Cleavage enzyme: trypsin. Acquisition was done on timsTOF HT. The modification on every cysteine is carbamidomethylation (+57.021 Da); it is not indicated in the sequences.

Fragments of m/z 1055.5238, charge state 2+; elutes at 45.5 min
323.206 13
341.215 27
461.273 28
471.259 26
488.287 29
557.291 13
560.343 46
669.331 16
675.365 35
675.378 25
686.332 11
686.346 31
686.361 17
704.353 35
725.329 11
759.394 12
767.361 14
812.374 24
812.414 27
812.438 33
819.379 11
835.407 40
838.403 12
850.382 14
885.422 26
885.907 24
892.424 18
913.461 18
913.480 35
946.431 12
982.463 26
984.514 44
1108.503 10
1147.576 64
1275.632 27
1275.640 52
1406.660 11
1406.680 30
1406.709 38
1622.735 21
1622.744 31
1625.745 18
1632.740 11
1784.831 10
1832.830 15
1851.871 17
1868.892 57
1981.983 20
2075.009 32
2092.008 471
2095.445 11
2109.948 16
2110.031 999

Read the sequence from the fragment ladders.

The neutral mass is 2109.033 Da for the 2+ precursor at m/z 1055.5238.

Series: y; read from: C-terminus; start: water plus a proton (19.018):
y? 461.273: +442.255 = residues left unassigned
y? 560.343: +99.070 = V
y? 675.365: +115.022 = possibly D
y? 812.438: +137.073 = H
y? 913.480: +101.042 = T
y? 984.514: +71.034 = A
y? 1147.576: +163.062 = Y
y? 1275.632: +128.056 = possibly Q, or A + G
y? 1406.680: +131.048 = M
y? 1622.744: +216.064 = possibly D + T, or E + S
y? 1868.892: +246.148 = possibly F + V
y? 1981.983: +113.091 = L/I
Interval from the last y ion to the full peptide (MH+): 128.06 = Q

Start at 1.007 (a proton) and follow the b series from the N-terminus:
b? 341.215: +340.208 = residues left unassigned
b? 488.287: +147.072 = F
b? 704.353: +216.066 = possibly D + T, or E + S
b? 835.407: +131.054 = M
b? 892.424: +57.017 = G

Between the cleavages of b 341.215 and y 1868.892, by the precursor mass: 99.06 = V
Between the cleavages of b 892.424 and y 1147.576, by the precursor mass: 71.05 = A

Combined: QLVF[216.066 Da]MGAYATH[115.022 Da]V[442.255 Da]. These steps give only the mass of each gap. I and L are not distinguished.

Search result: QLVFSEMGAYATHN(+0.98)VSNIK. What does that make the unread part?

216.066 = SE (calculated 216.075)
115.022 = N(+0.98) (calculated 115.027)
442.255 = SNIK (calculated 442.254)
Peptide mass: 2109.020 Da (calculated).

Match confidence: high, 99%
Annotated peaks:
m/z 461.27: y4
m/z 560.34: y5
m/z 675.37: y6
m/z 812.44: y7
m/z 913.48: y8
m/z 984.51: y9
m/z 1147.58: y10
m/z 1275.63: y12
m/z 1406.68: y13
m/z 1622.74: y15
m/z 885.42: y16++
m/z 1868.89: y17
m/z 1981.98: y18
m/z 341.22: b3
m/z 488.29: b4
m/z 704.35: b6
m/z 835.41: b7
m/z 892.42: b8
m/z 982.46: b18++
m/z 1851.87: y17-NH3
m/z 323.21: b3-H2O
m/z 471.26: b4-NH3
m/z 686.35: b6-H2O
m/z 946.43: b9-NH3
m/z 1108.50: b10-H2O
m/z 1632.74: b15-NH3
m/z 1832.83: b17-H2O
m/z 2110.03: precursor